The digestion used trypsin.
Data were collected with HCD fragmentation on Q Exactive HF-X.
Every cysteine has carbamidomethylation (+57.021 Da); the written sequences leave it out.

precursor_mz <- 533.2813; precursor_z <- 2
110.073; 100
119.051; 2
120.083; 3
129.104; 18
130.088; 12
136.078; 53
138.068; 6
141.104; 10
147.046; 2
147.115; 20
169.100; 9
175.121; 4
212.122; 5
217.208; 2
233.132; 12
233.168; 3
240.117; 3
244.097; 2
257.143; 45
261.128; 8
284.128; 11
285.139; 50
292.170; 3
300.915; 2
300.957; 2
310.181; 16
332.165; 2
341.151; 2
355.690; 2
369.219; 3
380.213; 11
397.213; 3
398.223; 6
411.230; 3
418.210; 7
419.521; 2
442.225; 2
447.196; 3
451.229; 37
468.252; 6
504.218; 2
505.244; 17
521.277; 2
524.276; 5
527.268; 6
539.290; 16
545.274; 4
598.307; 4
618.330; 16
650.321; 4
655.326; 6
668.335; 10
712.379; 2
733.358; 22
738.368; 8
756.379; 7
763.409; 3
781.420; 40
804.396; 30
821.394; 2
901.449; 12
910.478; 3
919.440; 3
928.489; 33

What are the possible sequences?
- HFIEAGTYK	confident, 99%

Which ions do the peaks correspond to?
147.115,y1+
310.181,y2+
411.230,y3+
468.252,y4+
539.290,y5+
668.335,y6+
781.420,y7+
928.489,y8+
285.139,b2+
398.223,b3+
527.268,b4+
598.307,b5+
655.326,b6+
756.379,b7+
919.440,b8+
129.104,y1-H2O+
130.088,y1-NH3+
292.170,y2-H2O+
451.229,y4-NH3+
521.277,y5-H2O+
650.321,y6-H2O+
763.409,y7-H2O+
910.478,y8-H2O+
380.213,b3-H2O+
738.368,b7-H2O+
257.143,a2+
524.276,precursor-H2O++
110.073,imm. H
120.083,imm. F
136.078,imm. Y
Likely co-fragmented peptide: YPADLSGGER (2+), giving y1+ 175.121, b2+ 261.128, b3+ 332.165, y4+ 418.210, b4+ 447.196, y5+ 505.244, y6+ 618.330, y7+ 733.358, y8+ 804.396, y9+ 901.449